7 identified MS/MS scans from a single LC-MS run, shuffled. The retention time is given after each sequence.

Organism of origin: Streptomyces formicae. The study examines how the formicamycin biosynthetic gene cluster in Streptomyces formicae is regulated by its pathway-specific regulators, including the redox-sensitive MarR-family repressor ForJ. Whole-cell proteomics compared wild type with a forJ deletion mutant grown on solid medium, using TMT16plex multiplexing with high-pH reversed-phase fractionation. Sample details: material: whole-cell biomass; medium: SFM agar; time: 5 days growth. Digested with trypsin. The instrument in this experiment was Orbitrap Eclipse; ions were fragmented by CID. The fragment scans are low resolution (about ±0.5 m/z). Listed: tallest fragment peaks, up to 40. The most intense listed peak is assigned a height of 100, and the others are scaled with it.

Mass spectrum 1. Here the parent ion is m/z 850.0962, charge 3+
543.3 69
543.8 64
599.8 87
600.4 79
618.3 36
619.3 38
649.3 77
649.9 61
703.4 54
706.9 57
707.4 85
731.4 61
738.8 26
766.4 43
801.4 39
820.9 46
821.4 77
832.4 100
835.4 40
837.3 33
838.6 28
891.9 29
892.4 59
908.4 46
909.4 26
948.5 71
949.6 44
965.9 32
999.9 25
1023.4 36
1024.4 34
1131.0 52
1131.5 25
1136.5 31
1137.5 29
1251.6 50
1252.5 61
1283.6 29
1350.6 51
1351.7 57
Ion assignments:
b(7)^2: 543.3
b(8)^2: 599.8
y(6): 619.3
b(4): 649.3
b(10)^2: 706.9
y(7): 766.4
y(15)^2: 801.4
b(12)^2: 821.4
b(5): 835.4
y(8): 837.3
b(14)^2: 892.4
y(9): 908.4
y(9) isotope: 909.4
b(6): 948.5
b(6) isotope: 949.6
b(15)^2: 965.9
y(10): 1023.4
b(19)^2: 1131.0
y(11): 1136.5
y(12): 1251.6
y(13): 1350.6
Ranked matches:
1. (tmtpro)-SGAEWLHLVDLDAAFGTGDNR [firm, 99%]
tR = 96.9 min

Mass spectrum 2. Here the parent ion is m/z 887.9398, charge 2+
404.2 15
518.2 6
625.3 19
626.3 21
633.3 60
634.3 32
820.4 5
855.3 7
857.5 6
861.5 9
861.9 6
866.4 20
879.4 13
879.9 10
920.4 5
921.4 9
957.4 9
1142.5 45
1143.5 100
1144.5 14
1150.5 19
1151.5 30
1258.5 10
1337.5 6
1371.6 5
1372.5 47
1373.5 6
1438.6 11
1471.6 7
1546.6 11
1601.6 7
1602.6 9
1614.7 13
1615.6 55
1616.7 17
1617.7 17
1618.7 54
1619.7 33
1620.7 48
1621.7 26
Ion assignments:
b(1): 404.2
b(2): 518.2
y(4): 625.3
b(3): 633.3
b(3) isotope: 634.3
y(6): 855.3
precursor-NH3^2: 879.9
b(5): 920.4
y(8): 1142.5
b(7): 1150.5
y(10): 1371.6
Ranked matches:
1. (tmtpro)-VNDWTTEWTYR [firm, 99%]
tR = 78.7 min

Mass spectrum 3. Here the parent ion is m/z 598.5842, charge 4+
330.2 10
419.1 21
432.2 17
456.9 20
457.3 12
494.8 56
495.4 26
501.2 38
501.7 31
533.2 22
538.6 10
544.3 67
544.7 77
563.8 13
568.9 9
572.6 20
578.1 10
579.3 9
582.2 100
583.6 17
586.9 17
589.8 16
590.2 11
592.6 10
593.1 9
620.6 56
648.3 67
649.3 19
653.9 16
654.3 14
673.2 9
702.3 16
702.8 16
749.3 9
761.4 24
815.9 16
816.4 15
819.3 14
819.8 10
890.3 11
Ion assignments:
y(4): 432.2
b(3)^2: 494.8
b(8)^3: 501.2
y(5): 533.2
b(9)^3: 544.3
b(10)^3: 582.2
b(11)^3: 620.6
y(6): 648.3
y(6) isotope: 649.3
y(12)^2: 653.9
b(13)^3: 673.2
y(13)^2 or b(14)^3: 702.3
y(7): 761.4
b(9)^2: 815.9
y(8): 890.3
Ranked matches:
1. (tmtpro)-HNK(tmtpro)PTSLDEIDTGSLR [firm, 99%]
tR = 56.2 min

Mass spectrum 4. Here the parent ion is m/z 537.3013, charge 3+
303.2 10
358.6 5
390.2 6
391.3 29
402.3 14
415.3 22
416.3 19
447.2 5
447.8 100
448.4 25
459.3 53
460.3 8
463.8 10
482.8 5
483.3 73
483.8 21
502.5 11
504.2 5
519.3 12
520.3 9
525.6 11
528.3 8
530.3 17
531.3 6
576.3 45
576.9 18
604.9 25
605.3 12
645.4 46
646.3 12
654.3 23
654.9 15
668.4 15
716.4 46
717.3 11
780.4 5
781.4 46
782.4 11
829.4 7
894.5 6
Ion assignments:
y(2): 303.2
y(7)^2: 358.6
b(4)^2: 391.3
y(3): 402.3
y(8)^2: 415.3
b(5)^2: 447.8
y(4): 459.3
y(4) isotope: 460.3
b(6)^2: 483.3
y(5): 530.3
y(5) isotope: 531.3
b(8)^2: 576.3
b(9)^2: 604.9
y(6): 645.4
y(6) isotope: 646.3
b(10)^2: 654.3
b(3): 668.4
y(7): 716.4
y(7) isotope: 717.3
b(4): 781.4
b(4) isotope: 782.4
y(8): 829.4
b(5): 894.5
Ranked matches:
1. (tmtpro)-YAELLADAGVQR [firm, 99%]
tR = 78.1 min

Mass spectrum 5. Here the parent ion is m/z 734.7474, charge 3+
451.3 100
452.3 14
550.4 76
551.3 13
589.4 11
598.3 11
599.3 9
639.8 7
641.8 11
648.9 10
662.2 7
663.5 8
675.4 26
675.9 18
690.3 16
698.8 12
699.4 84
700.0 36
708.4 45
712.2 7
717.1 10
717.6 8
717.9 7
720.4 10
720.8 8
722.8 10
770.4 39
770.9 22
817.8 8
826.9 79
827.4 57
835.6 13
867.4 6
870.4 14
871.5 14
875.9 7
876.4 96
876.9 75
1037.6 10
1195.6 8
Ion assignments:
y(1): 451.3
y(1) isotope: 452.3
y(2): 550.4
y(2) isotope: 551.3
b(3): 589.4
b(9)^2: 598.3
b(10)-H2O^2: 639.8
b(10)^2: 648.9
y(3): 663.5
b(11)-H2O^2: 675.4
y(4): 720.4
b(13)^2: 770.4
b(14)-H2O^2: 817.8
b(14)^2: 826.9
y(5): 835.6
b(15)-H2O^2: 867.4
b(15)^2: 876.4
b(7): 1037.6
b(9): 1195.6
Ranked matches:
1. (tmtpro)-NLGVDYASATADGLVK(tmtpro) [firm, 99%]
tR = 77.2 min

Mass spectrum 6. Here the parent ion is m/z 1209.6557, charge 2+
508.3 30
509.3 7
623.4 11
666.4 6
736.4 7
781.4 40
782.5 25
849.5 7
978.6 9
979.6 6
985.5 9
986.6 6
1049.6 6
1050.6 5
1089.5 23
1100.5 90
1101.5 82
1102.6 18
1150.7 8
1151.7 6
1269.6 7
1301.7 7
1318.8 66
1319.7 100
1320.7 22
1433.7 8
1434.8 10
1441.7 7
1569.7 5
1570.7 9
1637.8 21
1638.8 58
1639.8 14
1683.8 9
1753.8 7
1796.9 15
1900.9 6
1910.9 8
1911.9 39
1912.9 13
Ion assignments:
y(2): 508.3
y(2) isotope: 509.3
y(3): 623.4
b(3): 666.4
y(4): 736.4
b(4): 781.4
b(4) isotope: 782.5
y(5): 849.5
y(6): 978.6
y(6) isotope: 979.6
b(6): 985.5
b(6) isotope: 986.6
y(7): 1049.6
y(7) isotope: 1050.6
b(7): 1100.5
y(8): 1150.7
y(8) isotope: 1151.7
y(10)-NH3: 1301.7
y(10): 1318.8
y(11): 1433.7
b(12): 1569.7
y(13): 1637.8
b(15): 1910.9
Ranked matches:
1. (tmtpro)-TLFDGFDPATAELLDGK(tmtpro) [firm, 99%]
tR = 100.0 min

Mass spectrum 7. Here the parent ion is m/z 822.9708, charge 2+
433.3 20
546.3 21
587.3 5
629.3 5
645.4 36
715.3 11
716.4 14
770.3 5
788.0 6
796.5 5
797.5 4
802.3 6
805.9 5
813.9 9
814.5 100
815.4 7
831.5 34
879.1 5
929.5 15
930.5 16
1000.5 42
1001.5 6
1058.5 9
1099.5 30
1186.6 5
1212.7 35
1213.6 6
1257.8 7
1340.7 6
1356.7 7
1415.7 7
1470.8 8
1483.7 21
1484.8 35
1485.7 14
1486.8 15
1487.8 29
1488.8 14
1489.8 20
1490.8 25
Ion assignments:
b(1): 433.3
b(2): 546.3
y(5): 587.3
b(3): 645.4
y(6): 715.3
b(4): 716.4
y(7)-H2O: 796.5
precursor-H2O^2: 813.9
y(7): 814.5
y(7) isotope: 815.4
b(5): 831.5
y(8): 929.5
b(6): 930.5
y(9): 1000.5
y(9) isotope: 1001.5
b(7): 1058.5
y(10): 1099.5
b(8): 1186.6
y(11): 1212.7
y(11) isotope: 1213.6
b(9): 1257.8
b(10): 1356.7
b(11): 1470.8
Ranked matches:
1. (tmtpro)-QLVADVQQAVNR [firm, 99%]
tR = 72.2 min